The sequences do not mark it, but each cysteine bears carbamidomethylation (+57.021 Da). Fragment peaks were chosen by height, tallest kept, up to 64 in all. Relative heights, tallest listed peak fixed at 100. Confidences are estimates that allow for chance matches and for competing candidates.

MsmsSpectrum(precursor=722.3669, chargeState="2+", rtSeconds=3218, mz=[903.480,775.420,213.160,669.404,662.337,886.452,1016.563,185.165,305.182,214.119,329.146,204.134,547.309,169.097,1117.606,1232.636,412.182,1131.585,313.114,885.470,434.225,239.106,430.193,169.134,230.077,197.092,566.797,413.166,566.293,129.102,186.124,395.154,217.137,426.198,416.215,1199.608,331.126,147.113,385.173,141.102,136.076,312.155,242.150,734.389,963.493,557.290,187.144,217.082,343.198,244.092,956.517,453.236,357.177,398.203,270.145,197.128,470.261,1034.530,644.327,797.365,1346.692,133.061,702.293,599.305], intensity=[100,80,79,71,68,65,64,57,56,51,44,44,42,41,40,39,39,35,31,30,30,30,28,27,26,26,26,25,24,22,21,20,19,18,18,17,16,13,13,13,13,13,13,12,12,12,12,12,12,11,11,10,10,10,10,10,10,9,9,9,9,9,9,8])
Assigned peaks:
y6 669.404
y8 885.470
a2 217.137
y11 1199.608
y9 956.517
Assignment: LMDQATDPNILGR [0.75]

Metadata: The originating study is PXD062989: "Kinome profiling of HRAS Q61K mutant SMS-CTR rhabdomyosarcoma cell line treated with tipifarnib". The sample material stems from Homo sapiens. Sample conditions: strain: SMS-CTR; material: rhabdomyosarcoma cell line; genotype: HRAS Q61K mutant; extract: multiplexed kinase inhibitor bead enrichment. Digestion was done with trypsin. Measured on Q Exactive HF (HCD).